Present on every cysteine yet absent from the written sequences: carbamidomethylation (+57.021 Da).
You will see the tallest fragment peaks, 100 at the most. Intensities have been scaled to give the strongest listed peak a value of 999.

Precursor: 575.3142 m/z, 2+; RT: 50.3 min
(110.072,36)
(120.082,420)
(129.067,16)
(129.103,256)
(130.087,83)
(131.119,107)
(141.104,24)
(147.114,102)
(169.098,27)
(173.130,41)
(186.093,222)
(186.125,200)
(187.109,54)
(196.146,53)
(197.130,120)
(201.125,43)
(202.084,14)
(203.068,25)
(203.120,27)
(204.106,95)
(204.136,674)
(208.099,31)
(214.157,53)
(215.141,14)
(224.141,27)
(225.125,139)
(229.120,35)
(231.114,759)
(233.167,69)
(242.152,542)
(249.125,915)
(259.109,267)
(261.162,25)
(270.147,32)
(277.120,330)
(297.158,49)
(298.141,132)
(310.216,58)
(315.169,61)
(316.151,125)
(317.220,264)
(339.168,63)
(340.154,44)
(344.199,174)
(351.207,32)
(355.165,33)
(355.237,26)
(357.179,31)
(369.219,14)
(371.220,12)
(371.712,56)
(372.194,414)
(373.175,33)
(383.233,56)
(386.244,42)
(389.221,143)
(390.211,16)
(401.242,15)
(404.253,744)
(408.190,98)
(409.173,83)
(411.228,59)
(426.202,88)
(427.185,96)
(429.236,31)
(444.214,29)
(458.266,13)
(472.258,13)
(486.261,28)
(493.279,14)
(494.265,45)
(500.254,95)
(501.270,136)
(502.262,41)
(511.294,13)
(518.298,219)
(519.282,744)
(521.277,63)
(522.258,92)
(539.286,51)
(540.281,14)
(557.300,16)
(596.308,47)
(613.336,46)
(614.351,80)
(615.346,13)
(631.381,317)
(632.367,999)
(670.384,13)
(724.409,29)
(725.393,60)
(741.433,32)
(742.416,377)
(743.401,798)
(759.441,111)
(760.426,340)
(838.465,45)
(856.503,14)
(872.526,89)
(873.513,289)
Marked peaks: 120.082 immonium F, 129.103 y1-H2O, 130.087 y1-NH3, 147.114 y1, 173.130 int. SL-CO, 186.125 y2-H2O, 187.109 y2-NH3, 201.125 int. SL, 203.068 int. N[Deamidated]S, 204.136 y2, 214.157 int. LQ-CO, 229.120 int. IN[Deamidated], 233.167 int. FL-CO, 242.152 int. LQ, 249.125 a2, 259.109 b2-H2O, 261.162 int. FL, 277.120 b2, 298.141 int. IN[Deamidated]S-H2O, 316.151 int. IN[Deamidated]S, 317.220 y3, 355.237 int. LQI, 357.179 int. QIN[Deamidated], 371.712 y7-H2O++, 372.194 b3-H2O, 373.175 int. N[Deamidated]SLG, 386.244 y4-H2O, 389.221 int. FLQ, 404.253 y4, 429.236 int. IN[Deamidated]SL, 444.214 int. QIN[Deamidated]S, 500.254 b4-H2O, 501.270 y5-H2O, 519.282 y5, 613.336 b5-H2O, 614.351 y6-H2O, 615.346 y6-NH3, 632.367 y6, 742.416 y7-H2O, 743.401 y7-NH3, 760.426 y7, 873.513 y8
Peptide: EFLQIN[Deamidated]SLGK
Match probability: 0.99
Mods: deamidation on N6; Elemental formula: C52H84N12O17; Theoretical neutral mass: 1148.6077 Da

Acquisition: The material is from Homo sapiens. Proteins were digested with trypsin. How were the ions fragmented? By HCD.